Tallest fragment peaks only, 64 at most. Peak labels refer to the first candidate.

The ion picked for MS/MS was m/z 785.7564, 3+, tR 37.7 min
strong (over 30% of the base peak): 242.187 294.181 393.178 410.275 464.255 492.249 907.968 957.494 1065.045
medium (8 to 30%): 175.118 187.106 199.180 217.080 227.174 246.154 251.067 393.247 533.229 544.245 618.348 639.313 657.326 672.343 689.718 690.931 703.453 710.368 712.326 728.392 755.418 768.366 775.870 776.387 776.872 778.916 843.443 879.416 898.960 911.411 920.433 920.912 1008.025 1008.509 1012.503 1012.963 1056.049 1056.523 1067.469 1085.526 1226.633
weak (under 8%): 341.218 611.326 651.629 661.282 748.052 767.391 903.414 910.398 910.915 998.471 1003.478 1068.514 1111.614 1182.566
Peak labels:
- y1, 175.118
- y5, 618.348
- y6, 755.418
- y10, 1111.614
- y11, 1226.633
- y13^2+, 728.392
- y14^2+, 778.916
- y15^2+, 843.443
- y16^2+, 907.968
- y17^2+, 957.494
- y18^2+, 1008.025
- y19^2+, 1065.045
- y20^3+, 748.052
- b2, 227.174
- b3, 341.218
- b12^2+, 672.343
- y16-H2O^2+, 898.960
- y19-H2O^2+, 1056.049
- y19-NH3^2+, 1056.523
- a2, 199.180
Peptide: LLNTVEETTKDVSGLHSKLDR, 99%
Chemical formula: C100H171N29O36 | Precursor error: +1.4 ppm | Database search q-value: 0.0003 | Source protein: Kinesin-like protein KIF11 (KIF11, P52732) | Location: 499-519 | Species: Homo sapiens | Precursor neutral mass: 2354.247 Da

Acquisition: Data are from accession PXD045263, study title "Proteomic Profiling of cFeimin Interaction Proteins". Sample source (organism): Homo sapiens. Peptides were produced with trypsin as the protease. Precursors were fragmented using HCD; instrument: Orbitrap Fusion.